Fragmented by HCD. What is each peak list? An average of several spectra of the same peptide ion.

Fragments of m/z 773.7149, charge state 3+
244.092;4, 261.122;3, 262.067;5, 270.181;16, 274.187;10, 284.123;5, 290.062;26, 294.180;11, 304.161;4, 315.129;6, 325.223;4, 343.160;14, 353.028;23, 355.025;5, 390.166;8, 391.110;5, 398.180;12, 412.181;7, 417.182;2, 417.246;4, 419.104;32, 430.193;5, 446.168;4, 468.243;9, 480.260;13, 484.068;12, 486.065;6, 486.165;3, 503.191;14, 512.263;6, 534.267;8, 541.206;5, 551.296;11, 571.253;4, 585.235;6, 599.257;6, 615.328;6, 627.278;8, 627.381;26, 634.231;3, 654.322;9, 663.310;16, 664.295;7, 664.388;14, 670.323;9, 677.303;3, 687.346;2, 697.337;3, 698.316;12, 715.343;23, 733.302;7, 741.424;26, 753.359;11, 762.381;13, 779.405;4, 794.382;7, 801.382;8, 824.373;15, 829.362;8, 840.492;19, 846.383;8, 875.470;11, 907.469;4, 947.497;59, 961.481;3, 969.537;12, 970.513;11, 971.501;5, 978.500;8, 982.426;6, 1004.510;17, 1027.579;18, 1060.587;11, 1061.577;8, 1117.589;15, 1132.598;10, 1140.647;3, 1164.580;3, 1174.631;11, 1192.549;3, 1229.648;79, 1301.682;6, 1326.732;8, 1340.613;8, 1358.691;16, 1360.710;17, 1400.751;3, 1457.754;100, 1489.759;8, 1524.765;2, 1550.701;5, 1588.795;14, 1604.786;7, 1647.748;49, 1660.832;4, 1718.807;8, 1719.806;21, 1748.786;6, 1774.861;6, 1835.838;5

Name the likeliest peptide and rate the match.
VIGMENAM(+15.99)PWNLPADLAWFK
Match probability: 98%

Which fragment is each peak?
{"b3": 270.181, "PAD internal": 284.123, "y2": 294.180, "ENA internal": 315.129, "PWN internal": 398.180, "MENA internal": 446.168, "PADLA internal": 468.243, "y3": 480.260, "y4-NH3": 534.267, "y4": 551.296, "b6-NH3": 627.278, "PADLAW internal": 654.322, "y5": 664.388, "a7": 687.346, "b7-H2O": 697.337, "b7-NH3": 698.316, "b7": 715.343, "y6-NH3": 762.381, "y6": 779.405, "y13-NH3++": 794.382, "y8": 947.497, "y9": 1060.587, "y9 M+1": 1061.577, "y10": 1174.631, "y11": 1360.710, "y12": 1457.754, "y13": 1604.786}